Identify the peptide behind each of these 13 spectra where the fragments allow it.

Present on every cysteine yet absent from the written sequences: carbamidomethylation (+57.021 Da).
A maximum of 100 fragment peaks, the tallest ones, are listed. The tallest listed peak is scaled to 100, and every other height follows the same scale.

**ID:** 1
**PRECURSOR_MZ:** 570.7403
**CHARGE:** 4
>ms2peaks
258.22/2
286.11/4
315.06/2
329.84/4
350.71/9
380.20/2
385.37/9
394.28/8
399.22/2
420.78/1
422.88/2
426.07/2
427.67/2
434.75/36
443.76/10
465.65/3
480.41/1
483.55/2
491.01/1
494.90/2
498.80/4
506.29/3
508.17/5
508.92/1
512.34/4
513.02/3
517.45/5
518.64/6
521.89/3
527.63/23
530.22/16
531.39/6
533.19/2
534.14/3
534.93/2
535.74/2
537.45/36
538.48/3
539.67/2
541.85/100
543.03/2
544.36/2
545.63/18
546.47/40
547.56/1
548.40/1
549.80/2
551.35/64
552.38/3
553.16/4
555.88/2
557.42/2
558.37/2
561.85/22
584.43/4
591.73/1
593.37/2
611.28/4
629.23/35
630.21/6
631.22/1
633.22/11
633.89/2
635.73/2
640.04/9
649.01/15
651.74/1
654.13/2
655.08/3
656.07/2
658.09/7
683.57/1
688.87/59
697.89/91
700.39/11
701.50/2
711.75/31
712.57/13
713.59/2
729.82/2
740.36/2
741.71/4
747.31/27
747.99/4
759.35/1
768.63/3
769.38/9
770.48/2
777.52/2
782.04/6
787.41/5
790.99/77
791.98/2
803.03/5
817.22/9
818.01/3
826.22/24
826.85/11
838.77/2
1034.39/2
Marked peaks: 697.89 y12++; 790.99 y14++; 551.35 y15+++; 688.87 y12-H2O++; 546.47 prec-H3PO4++++; 629.23 b6; 747.31 y13++ or b14++; 826.22 y15++; 527.63 y14+++; 530.22 b5; 649.01 y12-H3PO4++ or y19-H3PO4+++; 700.39 b7; 633.22 y11++; 443.76 b9++; 769.38 b8-H2O or y7-H2O; 350.71 b7++; 817.22 y15-H2O++; 394.28 b8++ or y7++; 630.21 b6 iso1; 531.39 b5 iso1; 611.28 b6-H2O; 549.80 y10++; 701.50 b7 iso1
Best candidate: HTFSGVASVES[+79.9663]SS[+79.9663]GEAFHVGK
Probability correct: 0.45
Other possibilities: HTFSGVASVES[+79.9663]S[+79.9663]SGEAFHVGK - 0.25; HTFSGVASVESS[+79.9663]S[+79.9663]GEAFHVGK - 0.15; HTFSGVAS[+79.9663]VESSS[+79.9663]GEAFHVGK - 0.10
The site of the modification is ambiguous.
Taxon: Bos taurus

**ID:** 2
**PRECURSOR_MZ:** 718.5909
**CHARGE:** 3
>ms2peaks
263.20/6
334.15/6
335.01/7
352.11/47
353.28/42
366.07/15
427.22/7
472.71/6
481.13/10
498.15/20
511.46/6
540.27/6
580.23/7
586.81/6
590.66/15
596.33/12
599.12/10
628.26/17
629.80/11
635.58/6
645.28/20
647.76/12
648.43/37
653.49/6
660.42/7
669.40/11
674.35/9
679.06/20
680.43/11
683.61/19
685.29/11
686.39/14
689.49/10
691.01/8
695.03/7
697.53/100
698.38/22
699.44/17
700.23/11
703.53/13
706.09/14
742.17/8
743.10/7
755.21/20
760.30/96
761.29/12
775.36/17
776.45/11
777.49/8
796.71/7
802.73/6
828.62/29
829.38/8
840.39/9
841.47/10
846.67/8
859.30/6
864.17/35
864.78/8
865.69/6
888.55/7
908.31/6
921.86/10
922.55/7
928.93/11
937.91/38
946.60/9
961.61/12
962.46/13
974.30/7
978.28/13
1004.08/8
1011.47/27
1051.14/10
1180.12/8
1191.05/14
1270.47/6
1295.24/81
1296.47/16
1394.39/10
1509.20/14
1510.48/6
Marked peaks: 697.53 b11++; 760.30 y6; 1295.24 b10; 937.91 b15++; 648.43 b10++; 864.17 b14++; 828.62 b13++; 1011.47 b16++; 755.21 b12++; 498.15 y4; 645.28 y5; 628.26 y5-NH3; 590.66 b9++; 962.46 b16-H3PO4++; 761.29 y6 iso1; 928.93 b15-H2O++; 1051.14 b8; 599.12 b10-H3PO4++; 481.13 y4-NH3; 1394.39 b11; 742.17 y6-H2O; 974.30 y8; 427.22 y3; 580.23 b5-H3PO4; 859.30 y7
Best candidate: YFAES[+79.9663]DEEEDVDFAM[+15.9949]FN
Probability correct: 0.99
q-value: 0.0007
Taxon: Mus musculus

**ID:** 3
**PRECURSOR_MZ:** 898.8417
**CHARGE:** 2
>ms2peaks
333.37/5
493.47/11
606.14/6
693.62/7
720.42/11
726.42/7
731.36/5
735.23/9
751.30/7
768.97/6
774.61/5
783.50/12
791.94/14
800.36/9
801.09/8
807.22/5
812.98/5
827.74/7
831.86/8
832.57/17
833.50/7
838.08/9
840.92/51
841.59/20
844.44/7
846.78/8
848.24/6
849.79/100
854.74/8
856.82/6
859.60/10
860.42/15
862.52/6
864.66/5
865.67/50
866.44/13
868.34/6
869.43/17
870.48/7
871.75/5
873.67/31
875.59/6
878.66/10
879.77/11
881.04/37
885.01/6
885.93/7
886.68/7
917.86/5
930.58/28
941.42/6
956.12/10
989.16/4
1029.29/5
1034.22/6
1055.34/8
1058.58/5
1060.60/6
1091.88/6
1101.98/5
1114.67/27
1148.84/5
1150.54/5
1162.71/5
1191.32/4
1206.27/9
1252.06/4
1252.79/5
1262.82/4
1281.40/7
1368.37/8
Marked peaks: 849.79 prec-H3PO4++; 930.58 y8; 1114.67 y10; 720.42 y6; 493.47 y4; 333.37 y3; 1191.32 b10
Best candidate: S[+79.9663]CTSS[+79.9663]PSPLNLCSAR
Probability correct: 0.40
Other possibilities: SCTS[+79.9663]S[+79.9663]PSPLNLCSAR - 0.20; SCT[+79.9663]SS[+79.9663]PSPLNLCSAR - 0.10; S[+79.9663]CTS[+79.9663]SPSPLNLCSAR - 0.10
The site of the modification is ambiguous.

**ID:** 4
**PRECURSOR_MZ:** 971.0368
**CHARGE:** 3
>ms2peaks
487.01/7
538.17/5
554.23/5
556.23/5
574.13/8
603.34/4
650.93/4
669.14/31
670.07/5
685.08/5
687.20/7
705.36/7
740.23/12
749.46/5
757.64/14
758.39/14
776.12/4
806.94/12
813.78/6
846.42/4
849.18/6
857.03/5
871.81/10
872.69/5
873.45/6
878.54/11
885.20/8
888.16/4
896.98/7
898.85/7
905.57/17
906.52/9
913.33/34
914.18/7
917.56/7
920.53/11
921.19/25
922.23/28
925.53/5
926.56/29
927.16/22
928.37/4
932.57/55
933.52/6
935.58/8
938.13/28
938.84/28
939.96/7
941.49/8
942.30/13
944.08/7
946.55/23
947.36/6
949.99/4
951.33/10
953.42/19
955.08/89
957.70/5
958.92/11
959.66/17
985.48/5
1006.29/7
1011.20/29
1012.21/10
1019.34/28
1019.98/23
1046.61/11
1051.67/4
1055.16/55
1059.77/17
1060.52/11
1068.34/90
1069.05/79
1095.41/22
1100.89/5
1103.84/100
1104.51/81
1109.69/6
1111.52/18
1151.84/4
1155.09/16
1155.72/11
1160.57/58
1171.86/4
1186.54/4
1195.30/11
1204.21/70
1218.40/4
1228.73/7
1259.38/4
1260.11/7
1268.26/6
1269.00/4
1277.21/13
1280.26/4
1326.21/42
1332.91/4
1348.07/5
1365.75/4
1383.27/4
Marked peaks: 1103.84 y17++; 1068.34 y16++; 955.08 y14++; 1204.21 y19++; 1160.57 y18++; 1055.16 y17-H3PO4++; 1326.21 y21++; 1011.20 y15++; 926.56 b15-H2O++; 1111.52 y18-H3PO4++; 1155.09 y19-H3PO4++; 1277.21 y21-H3PO4++; 806.94 y12++; 871.81 y13++; 574.13 b5-H2O; 705.36 b6; 985.48 b9-H2O; 749.46 y11++
Best candidate: EMDESLANLS[+79.9663]EDEYYS[+79.9663]EEERNAK
Probability correct: 0.90
Taxon: Mus musculus

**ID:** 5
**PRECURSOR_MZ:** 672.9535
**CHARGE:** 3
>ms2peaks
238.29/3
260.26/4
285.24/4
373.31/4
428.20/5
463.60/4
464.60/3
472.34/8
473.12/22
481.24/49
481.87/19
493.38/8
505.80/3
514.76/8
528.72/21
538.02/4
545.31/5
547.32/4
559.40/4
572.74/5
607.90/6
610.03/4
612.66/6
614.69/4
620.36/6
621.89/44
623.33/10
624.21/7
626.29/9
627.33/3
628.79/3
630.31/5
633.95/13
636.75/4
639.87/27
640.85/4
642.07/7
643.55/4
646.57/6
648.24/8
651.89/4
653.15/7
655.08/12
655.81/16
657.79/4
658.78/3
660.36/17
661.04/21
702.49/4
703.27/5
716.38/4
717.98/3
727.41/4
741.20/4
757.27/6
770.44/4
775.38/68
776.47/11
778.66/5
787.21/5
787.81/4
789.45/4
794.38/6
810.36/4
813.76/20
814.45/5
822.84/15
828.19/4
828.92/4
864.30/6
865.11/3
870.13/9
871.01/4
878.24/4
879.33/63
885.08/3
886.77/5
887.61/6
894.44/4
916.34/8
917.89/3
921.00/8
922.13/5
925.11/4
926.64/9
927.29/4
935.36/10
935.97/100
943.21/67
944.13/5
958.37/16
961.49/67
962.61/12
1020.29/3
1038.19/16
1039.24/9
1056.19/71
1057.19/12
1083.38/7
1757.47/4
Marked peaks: 935.97 b17++; 1056.19 b10; 775.38 y7; 961.49 y8; 943.21 b9; 879.33 b16++; 481.24 y8++; 621.89 b11++; 528.72 b10++ or y9-H2O++; 813.76 b15-H2O++; 660.36 y6; 958.37 b10-H3PO4; 822.84 b15++; 962.61 y8 iso1; 1057.19 b10 iso1; 776.47 y7 iso1; 626.29 b6; 921.00 y16-H2O++; 612.66 b11-H2O++; 572.74 b11-H3PO4++; 944.13 b9 iso1; 886.77 b17-H3PO4++; 787.21 b14++; 545.31 y5; 260.26 y2; 741.20 b7; 373.31 y3; 828.19 b8; 627.33 b6 iso1
Best candidate: GTGQS[+79.9663]DDSDIWDDTALIK
Probability correct: 0.55
Other possibilities: GT[+79.9663]GQSDDSDIWDDTALIK - 0.45
The site of the modification is ambiguous.
Taxon: Mus musculus

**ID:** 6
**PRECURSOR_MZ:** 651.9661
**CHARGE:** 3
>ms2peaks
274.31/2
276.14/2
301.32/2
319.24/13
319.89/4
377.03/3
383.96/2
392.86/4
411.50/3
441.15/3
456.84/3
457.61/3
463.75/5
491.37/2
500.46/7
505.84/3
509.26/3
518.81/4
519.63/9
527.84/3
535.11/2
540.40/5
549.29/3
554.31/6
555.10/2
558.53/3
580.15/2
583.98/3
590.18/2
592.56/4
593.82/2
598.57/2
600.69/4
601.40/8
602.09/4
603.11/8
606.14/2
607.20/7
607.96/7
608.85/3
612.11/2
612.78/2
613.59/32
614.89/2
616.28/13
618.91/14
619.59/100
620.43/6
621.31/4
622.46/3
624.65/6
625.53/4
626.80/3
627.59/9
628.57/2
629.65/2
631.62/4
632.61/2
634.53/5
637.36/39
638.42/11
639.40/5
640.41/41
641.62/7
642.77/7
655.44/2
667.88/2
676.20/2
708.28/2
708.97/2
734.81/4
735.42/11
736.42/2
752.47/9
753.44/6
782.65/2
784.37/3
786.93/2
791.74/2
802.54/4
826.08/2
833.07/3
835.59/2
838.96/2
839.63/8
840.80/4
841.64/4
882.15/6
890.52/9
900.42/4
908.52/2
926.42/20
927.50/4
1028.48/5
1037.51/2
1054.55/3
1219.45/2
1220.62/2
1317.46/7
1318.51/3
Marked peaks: 619.59 prec-H3PO4+++; 637.36 y5; 926.42 y8; 319.24 y5++; 735.42 b6-H2O or y6-NH3; 638.42 y5 iso1; 519.63 y9-NH3++; 752.47 y6; 890.52 b15++ or y15-H2O++; 839.63 y7; 601.40 y10++; 1317.46 b11; 554.31 b5-H3PO4; 1028.48 b8; 540.40 y4; 463.75 y8++; 840.80 y7 iso1; 802.54 b7-H3PO4; 927.50 y8 iso1; 900.42 b7; 1054.55 y9; 527.84 y9++; 509.26 b9-H3PO4++; 1318.51 b11 iso1; 274.31 y2; 835.59 y14++; 655.44 b6-H3PO4
Best candidate: RQS[+79.9663]SLTFQSSDPEHVR
Probability correct: 0.55
Other possibilities: RQSS[+79.9663]LTFQSSDPEHVR - 0.40
The site of the modification is ambiguous.
Taxon: Mus musculus

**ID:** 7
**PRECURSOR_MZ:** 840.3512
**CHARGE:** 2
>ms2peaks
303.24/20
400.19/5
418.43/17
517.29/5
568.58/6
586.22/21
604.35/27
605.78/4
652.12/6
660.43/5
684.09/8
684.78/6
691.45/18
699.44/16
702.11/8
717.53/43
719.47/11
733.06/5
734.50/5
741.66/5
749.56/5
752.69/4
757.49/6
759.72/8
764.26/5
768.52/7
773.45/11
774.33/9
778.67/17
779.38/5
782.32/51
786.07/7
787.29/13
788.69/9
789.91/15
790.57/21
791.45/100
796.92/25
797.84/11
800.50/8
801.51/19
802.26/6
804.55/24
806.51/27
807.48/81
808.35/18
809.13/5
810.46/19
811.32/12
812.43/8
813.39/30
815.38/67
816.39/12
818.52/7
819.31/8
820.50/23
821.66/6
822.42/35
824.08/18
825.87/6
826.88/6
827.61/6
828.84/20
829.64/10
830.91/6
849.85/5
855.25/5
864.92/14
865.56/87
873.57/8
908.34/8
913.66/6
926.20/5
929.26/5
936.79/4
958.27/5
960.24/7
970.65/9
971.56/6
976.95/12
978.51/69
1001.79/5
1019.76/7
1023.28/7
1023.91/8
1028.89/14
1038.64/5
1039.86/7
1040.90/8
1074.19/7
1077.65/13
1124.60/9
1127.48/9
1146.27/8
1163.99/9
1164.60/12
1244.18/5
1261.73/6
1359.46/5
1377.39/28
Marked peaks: 791.45 prec-H3PO4++; 865.56 y8; 978.51 y9; 815.38 b8; 717.53 b8-H3PO4; 604.35 y5 or b7-H3PO4; 796.92 y15++; 804.55 b9-H3PO4; 303.24 y2; 691.45 y6; 1077.65 y10; 1164.60 y11 or b13-H3PO4; 816.39 b8 iso1; 719.47 y14-H3PO4++; 768.52 y14++; 400.19 y3-H2O; 517.29 y4
Best candidate: SGS[+79.9663]GM[+15.9949]SVISSSSVDQR
Probability correct: 0.75
Other possibilities: S[+79.9663]GSGM[+15.9949]SVISSSSVDQR - 0.25
The site of the modification is ambiguous.
Taxon: Mus musculus

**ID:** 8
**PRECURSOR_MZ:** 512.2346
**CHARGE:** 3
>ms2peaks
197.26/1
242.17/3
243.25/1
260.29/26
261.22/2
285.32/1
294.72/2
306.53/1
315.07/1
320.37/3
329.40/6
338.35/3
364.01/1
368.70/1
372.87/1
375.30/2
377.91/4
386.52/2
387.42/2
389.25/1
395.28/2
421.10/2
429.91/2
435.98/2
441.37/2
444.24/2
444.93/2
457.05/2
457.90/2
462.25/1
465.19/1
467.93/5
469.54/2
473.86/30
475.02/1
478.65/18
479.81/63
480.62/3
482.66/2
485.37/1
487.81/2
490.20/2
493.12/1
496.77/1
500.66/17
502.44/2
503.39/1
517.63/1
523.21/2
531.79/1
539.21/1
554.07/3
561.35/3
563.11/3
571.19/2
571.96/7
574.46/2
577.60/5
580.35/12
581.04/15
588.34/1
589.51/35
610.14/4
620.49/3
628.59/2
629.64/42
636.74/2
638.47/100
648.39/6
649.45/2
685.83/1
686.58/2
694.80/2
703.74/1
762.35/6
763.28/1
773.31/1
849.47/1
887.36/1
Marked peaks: 638.47 b11++; 479.81 prec-H3PO4+++; 629.64 b11-H2O++; 589.51 b11-H3PO4++; 260.29 y2; 478.65 b8-H2O++; 581.04 b10++; 648.39 y6; 762.35 y7; 561.35 y5; 338.35 b6-H3PO4++; 441.37 b4-H3PO4; 694.80 b12++; 649.45 y6 iso1; 763.28 y7 iso1
Best candidate: RKS[+79.9663]SFSNSADDIK
Probability correct: 0.55
Other possibilities: RKSS[+79.9663]FSNSADDIK - 0.45
The site of the modification is ambiguous.
Taxon: Mus musculus

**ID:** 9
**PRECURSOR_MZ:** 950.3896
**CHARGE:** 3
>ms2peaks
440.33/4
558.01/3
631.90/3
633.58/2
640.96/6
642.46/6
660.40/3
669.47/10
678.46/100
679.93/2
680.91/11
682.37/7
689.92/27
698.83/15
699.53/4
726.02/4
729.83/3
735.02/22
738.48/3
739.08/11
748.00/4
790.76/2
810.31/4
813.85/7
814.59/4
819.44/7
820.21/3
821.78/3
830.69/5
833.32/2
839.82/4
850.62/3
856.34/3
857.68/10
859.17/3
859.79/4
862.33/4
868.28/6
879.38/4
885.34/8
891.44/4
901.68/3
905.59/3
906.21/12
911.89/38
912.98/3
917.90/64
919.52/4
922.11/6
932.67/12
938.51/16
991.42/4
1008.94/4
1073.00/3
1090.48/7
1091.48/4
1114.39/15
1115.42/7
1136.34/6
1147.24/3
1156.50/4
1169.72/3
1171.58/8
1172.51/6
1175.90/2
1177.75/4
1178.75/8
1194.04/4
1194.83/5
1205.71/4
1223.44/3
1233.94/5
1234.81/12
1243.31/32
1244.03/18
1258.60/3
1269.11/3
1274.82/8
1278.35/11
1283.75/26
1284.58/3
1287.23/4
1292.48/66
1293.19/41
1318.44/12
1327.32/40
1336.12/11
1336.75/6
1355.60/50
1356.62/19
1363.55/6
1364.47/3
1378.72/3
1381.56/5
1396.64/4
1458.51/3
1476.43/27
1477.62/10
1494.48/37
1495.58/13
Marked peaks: 678.46 y13++; 1292.48 b24++; 917.90 prec-H3PO4+++; 1355.60 y13; 1494.48 b13; 1476.43 b13-H2O; 735.02 y14++; 1356.62 y13 iso1; 1244.03 b24-H3PO4++; 698.83 b13-H3PO4++; 1114.39 y10; 1495.58 b13 iso1; 1336.12 b25++; 739.08 b13-H2O++ or b13-NH3++; 857.68 y17++; 669.47 y13-H2O++; 1477.62 b13-H2O iso1; 1171.58 y11; 1178.75 b22++; 813.85 y16++; 819.44 b16-H3PO4++; 1115.42 y10 iso1; 1172.51 y11 iso1; 642.46 b12-H3PO4++; 1136.34 b9; 1381.56 b12; 1156.50 y22++; 1008.94 y20++; 1194.04 b23-H3PO4++; 440.33 b4-H3PO4; 1396.64 b13-H3PO4; 1287.23 b25-H3PO4++; 839.82 b15++; 1073.00 y21++; 1258.60 y12; 1223.44 b10; 790.76 b15-H3PO4++; 833.32 b6
Best candidate: S[+79.9663]RTLS[+79.9663]QSSESGTLPSGPPGHTMEVSC
Probability correct: 0.40
Other possibilities: SRT[+79.9663]LS[+79.9663]QSSESGTLPSGPPGHTMEVSC - 0.20; S[+79.9663]RT[+79.9663]LSQSSESGTLPSGPPGHTMEVSC - 0.10; S[+79.9663]RTLSQS[+79.9663]SESGTLPSGPPGHTMEVSC - 0.05
The site of the modification is ambiguous.

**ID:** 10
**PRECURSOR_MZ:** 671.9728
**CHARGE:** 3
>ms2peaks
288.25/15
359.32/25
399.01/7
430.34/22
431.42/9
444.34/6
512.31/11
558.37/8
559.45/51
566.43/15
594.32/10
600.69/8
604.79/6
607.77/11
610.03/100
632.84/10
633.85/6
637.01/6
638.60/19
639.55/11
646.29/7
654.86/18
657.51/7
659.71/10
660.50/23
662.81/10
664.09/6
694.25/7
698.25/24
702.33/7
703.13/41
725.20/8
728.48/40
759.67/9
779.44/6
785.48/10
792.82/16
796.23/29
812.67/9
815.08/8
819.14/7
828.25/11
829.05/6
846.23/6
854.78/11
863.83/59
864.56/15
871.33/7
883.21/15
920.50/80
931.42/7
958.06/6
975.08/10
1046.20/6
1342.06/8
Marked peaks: 610.03 y11++; 920.50 b17++; 863.83 b16++; 559.45 y5; 703.13 y13++; 728.48 b13++; 796.23 b7; 359.32 y3; 698.25 b7-H3PO4; 430.34 y4; 792.82 b14++; 566.43 y10++; 883.21 b8; 288.25 y2; 828.25 b15++; 607.77 b11++; 512.31 b5-H3PO4; 785.48 b8-H3PO4; 662.81 b12-H2O++; 759.67 y14++; 431.42 y4 iso1; 815.08 b16-H3PO4++; 725.20 b6; 871.33 b17-H3PO4++; 779.44 b15-H3PO4++; 444.34 y8++
Best candidate: SES[+79.9663]LIDASEDSQLEAAIR
Probability correct: 0.70
Other possibilities: S[+79.9663]ESLIDASEDSQLEAAIR - 0.30
The site of the modification is ambiguous.
Taxon: Mus musculus

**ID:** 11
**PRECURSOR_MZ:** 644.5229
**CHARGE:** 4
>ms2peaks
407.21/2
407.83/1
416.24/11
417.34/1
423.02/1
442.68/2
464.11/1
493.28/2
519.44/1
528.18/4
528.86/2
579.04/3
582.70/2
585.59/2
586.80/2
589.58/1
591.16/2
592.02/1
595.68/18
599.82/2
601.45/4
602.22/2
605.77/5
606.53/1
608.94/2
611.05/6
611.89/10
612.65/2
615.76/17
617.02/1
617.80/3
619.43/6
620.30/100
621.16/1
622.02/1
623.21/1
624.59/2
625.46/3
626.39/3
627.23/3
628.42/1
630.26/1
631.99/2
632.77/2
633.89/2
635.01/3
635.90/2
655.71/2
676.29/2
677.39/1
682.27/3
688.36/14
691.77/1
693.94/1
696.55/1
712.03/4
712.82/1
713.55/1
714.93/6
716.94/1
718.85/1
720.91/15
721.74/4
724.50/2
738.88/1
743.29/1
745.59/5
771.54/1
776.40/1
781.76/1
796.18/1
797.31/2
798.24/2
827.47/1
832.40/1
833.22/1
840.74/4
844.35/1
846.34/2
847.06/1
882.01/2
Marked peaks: 620.30 prec-H3PO4++++; 720.91 y19+++; 688.36 y18+++ or y19-H3PO4+++; 416.24 b4; 619.43 y11-H3PO4++; 712.03 b14-H3PO4++; 797.31 y15-H3PO4++; 882.01 y16++; 417.34 b4 iso1
Best candidate: GRSDPYHATTGPLS[+79.9663]PSKDCGS[+79.9663]PK
Probability correct: 0.85
Other possibilities: GRSDPYHATTGPLSPS[+79.9663]KDCGS[+79.9663]PK - 0.10
The site of the modification is ambiguous.
Taxon: Mus musculus

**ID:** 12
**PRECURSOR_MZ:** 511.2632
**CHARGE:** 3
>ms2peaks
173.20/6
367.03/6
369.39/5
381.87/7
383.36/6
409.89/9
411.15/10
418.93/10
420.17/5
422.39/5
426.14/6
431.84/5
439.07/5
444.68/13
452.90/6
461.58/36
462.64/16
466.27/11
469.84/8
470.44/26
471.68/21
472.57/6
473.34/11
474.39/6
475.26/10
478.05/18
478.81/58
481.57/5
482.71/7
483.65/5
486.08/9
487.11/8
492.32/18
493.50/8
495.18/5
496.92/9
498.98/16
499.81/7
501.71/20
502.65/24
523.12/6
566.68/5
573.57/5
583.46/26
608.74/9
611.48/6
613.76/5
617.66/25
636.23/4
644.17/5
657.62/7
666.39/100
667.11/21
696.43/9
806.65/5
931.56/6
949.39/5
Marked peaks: 666.39 y11++; 478.81 prec-H3PO4+++; 461.58 y8++; 470.44 y4; 583.46 y5; 617.66 y11-H3PO4++; 478.05 y12+++; 466.27 b8-H2O++; 418.93 b7++; 475.26 b8++; 409.89 b7-H2O++ or y10-H2O+++; 696.43 y6; 383.36 y3; 173.20 a2; 611.48 b5; 931.56 b8-H2O
Best candidate: TVSRS[+79.9663]PQLLSAHR
Probability correct: 0.95
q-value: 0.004
Taxon: Mus musculus

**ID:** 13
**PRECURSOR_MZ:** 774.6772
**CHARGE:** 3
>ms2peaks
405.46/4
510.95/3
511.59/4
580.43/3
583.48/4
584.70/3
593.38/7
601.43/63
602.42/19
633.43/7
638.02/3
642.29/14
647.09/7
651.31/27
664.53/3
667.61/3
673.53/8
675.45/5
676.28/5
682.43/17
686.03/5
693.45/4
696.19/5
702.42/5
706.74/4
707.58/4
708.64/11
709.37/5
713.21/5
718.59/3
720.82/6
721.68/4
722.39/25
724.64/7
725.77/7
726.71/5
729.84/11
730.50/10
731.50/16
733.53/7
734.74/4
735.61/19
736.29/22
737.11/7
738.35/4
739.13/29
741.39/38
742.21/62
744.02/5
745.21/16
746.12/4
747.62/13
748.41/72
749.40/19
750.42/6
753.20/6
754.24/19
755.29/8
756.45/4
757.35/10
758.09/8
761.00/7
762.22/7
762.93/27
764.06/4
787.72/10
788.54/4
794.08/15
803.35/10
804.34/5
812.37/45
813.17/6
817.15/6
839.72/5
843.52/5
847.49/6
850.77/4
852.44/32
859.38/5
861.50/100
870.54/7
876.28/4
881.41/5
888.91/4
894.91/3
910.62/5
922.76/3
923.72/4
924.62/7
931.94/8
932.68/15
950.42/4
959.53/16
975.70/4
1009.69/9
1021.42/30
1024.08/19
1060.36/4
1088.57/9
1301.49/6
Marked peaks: 861.50 y7; 748.41 y6; 601.43 y5; 742.21 prec-H3PO4+++; 812.37 b15-H3PO4++; 852.44 b15-H2O++; 1021.42 y8; 739.13 b14-H3PO4++; 651.31 b12++; 722.39 b13-H2O++; 749.40 y6 iso1; 1024.08 b18++; 682.43 b13-H3PO4++; 731.50 b13++; 959.53 b17++; 794.08 y13-H2O++; 642.29 b12-H2O++; 787.72 b14++; 1009.69 y17++; 1088.57 b19++; 673.53 y17+++; 931.94 y16-H3PO4++; 1301.49 b12; 843.52 y7-H2O
Best candidate: GSCGLSRVDS[+79.9663]TTCLFPVEEK
Probability correct: 0.80
Other possibilities: GSCGLSRVDST[+79.9663]TCLFPVEEK - 0.15
The site of the modification is ambiguous.
Taxon: Mus musculus

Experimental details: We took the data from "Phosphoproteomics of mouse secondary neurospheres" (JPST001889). Derived from Mus musculus. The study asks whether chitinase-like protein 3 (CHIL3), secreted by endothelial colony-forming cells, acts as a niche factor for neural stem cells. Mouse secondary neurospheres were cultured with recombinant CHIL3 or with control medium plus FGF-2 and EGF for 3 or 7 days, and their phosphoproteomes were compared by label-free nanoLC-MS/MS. Digest: trypsin. The mass spectrometer used for acquisition was LTQ Orbitrap. Fragments were measured at unit resolution, so match them within 0.5 m/z.